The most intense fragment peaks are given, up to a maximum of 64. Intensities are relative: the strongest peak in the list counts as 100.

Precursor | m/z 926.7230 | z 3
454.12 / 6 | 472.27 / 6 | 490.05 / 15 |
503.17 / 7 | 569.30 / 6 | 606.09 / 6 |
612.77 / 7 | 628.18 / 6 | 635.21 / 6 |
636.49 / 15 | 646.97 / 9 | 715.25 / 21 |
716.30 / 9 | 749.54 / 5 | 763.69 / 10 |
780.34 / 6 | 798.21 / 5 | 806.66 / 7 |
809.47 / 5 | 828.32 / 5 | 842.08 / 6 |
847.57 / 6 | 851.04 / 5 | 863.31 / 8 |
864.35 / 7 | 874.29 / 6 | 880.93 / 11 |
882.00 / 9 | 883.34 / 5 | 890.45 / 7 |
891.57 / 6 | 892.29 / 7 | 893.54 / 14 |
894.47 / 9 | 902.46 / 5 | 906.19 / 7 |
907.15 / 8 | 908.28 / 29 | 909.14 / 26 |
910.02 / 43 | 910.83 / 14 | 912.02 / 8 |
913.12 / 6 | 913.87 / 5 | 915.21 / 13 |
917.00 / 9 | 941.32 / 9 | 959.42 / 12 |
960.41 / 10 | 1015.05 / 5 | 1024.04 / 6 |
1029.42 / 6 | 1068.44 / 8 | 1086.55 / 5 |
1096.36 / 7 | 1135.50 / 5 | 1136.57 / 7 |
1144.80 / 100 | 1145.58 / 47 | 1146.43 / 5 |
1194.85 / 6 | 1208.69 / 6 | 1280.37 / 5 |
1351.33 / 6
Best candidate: SGDETPGSEVPGDKAAEEQGDDQDSEK selected as M+1
Match probability: 0.85
Competing matches: n/a
Modified residues: none
Molecular formula: C109H169N31O54
Monoisotopic mass: 2776.1431 Da
Backbone bonds with an ion: 5 of 26
Source protein: Heterogeneous nuclear ribonucleoprotein U-like protein 2 (HNRNPUL2, Q1KMD3)
Residues: 161-187
Protein's organism: Homo sapiens
Neutral mass: 2777.147 Da (M+1 peak)
Order not shown by the fragments: S1-T5, P6-S8, E9-V10, P11-Q19, G20-D22, Q23-K27
Fragment assignments:
1144.80 y(22) 2+
910.02 y(17) 2+
490.05 b(5)
893.54 y(8)
959.42 b(10) or y(18) 2+
763.69 y(22) 3+
941.32 b(10)-H2O
894.47 y(8) isotope
1024.04 y(19) 2+
472.27 b(5)-H2O
1086.55 b(22) 2+

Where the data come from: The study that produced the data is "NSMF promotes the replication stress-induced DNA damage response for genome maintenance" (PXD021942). Organism(s): Homo sapiens. Cleavage enzyme: trypsin. Data were collected with CID fragmentation on Orbitrap Fusion Lumos. Low-resolution MS/MS; allow 0.5 m/z on fragment masses.